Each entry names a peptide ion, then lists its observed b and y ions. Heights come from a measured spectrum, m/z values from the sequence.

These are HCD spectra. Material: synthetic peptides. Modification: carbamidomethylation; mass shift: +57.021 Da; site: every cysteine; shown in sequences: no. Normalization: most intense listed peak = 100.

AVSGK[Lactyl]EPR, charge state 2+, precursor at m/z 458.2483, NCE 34
171.113[48] <b2+>,
175.119[41] <y1+>,
258.145[9] <b3+>,
272.172[16] <y2+>,
315.166[5] <b4+>,
373.196[4] <y6++>,
601.330[20] <y4+>,
745.384[100] <y6+>

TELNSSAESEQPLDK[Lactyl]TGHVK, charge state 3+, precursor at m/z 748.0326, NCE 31
147.113[12] <y1+>,
231.098[100] <b2+>,
246.181[13] <y2+>,
271.158[2] <y5++>,
344.182[14] <b3+>,
383.240[8] <y3+>,
440.262[7] <y4+>,
458.225[8] <b4+>,
533.798[14] <y9++>,
541.309[12] <y5+>,
545.257[13] <b5+>,
703.326[3] <b7+>,
705.865[4] <y12++>,
741.425[12] <y6+>,
770.386[4] <y13++>,
805.905[6] <y14++>,
832.368[1] <b8+>,
849.421[4] <y15++>,
856.452[18] <y7+>,
892.937[8] <y16++>,
949.958[1] <y17++>,
969.536[4] <y8+>,
1006.500[7] <y18++>,
1048.443[1] <b10+>,
1066.589[76] <y9+>,
1176.501[1] <b11+>,
1194.648[7] <y10+>,
1273.554[1] <b12+>,
1323.690[6] <y11+>,
1410.722[6] <y12+>,
1539.765[6] <y13+>

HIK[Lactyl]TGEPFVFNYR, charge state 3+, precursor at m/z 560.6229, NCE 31
175.119[48] <y1+>,
226.137[4] <b3++>,
251.150[20] <b2+>,
300.150[11] <y4++>,
305.171[4] <b5++>,
338.182[18] <y2+>,
369.693[5] <b6++>,
451.266[25] <b3+>,
452.225[27] <y3+>,
471.745[20] <y7++>,
491.753[1] <b8++>,
552.314[35] <b4+>,
599.294[100] <y4+>,
609.336[17] <b5+>,
698.362[80] <y5+>,
738.378[78] <b6+>,
845.430[48] <y6+>,
942.483[36] <y7+>,
982.499[14] <b8+>,
1081.568[1] <b9+>,
1228.636[1] <b10+>,
1342.679[1] <b11+>

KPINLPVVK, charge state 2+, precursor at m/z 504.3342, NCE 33
147.113[66] <y1+>,
226.155[10] <b2+>,
246.181[38] <y2+>,
332.213[13] <b6++>,
339.239[8] <b3+>,
345.250[3] <y3+>,
440.287[34] <y8++>,
442.302[51] <y4+>,
453.282[4] <b4+>,
555.386[12] <y5+>,
566.366[45] <b5+>,
663.419[5] <b6+>,
669.429[41] <y6+>,
762.487[51] <b7+>,
782.513[37] <y7+>,
861.556[22] <b8+>,
879.566[100] <y8+>

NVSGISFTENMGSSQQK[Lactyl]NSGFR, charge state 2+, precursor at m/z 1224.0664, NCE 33
175.119[19] <y1+>,
214.119[54] <b2+>,
301.151[11] <b3+>,
322.187[7] <y2+>,
358.172[19] <b4+>,
379.209[16] <y3+>,
466.241[27] <y4+>,
471.256[9] <b5+>,
580.284[43] <y5+>,
705.357[4] <b7+>,
780.400[30] <y6+>,
908.458[24] <y7+>,
1036.517[16] <y8+>,
1123.549[35] <y9+>,
1210.581[21] <y10+>,
1267.603[100] <y11+>,
1398.643[36] <y12+>,
1512.686[41] <y13+>,
1641.729[22] <y14+>,
1742.776[29] <y15+>,
1889.845[13] <y16+>,
1976.877[22] <y17+>